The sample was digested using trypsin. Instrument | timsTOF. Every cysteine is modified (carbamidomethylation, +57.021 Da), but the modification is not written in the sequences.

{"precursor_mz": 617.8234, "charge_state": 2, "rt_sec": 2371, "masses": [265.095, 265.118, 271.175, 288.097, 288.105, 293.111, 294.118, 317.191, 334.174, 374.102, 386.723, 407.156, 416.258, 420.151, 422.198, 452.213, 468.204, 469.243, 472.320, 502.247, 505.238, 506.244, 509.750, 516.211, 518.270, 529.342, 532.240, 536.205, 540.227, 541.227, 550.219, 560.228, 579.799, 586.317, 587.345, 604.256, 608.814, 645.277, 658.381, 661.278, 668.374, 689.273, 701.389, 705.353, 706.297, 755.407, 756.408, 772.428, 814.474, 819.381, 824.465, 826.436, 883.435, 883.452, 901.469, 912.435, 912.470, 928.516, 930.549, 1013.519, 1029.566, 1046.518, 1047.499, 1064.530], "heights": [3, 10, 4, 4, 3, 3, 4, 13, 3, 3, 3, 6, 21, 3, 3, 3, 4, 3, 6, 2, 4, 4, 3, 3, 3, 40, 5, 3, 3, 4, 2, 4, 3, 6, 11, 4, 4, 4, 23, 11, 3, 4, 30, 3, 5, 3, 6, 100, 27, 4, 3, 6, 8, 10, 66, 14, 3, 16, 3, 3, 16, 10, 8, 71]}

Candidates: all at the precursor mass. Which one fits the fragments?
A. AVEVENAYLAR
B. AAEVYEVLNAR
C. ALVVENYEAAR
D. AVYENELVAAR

D, peptide AVYENELVAAR. For the b and y ions, the match counts are 1 for A, 1 for B, 1 for C and 10 for D.

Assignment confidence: 0.99
Marked peaks: 265.12 (internal YE-CO); 293.11 (internal YE); 317.19 (y3); 334.17 (b3); 407.16 (internal YEN); 416.26 (y4); 529.34 (y5); 560.23 (b5-NH3); 608.81 (p-H2O++); 658.38 (y6); 689.27 (b6-NH3); 706.30 (b6); 755.41 (y7-NH3); 772.43 (y7); 819.38 (b7); 883.45 (y8-H2O); 901.47 (y8); 1046.52 (y9-H2O); 1047.50 (y9-NH3); 1064.53 (y9)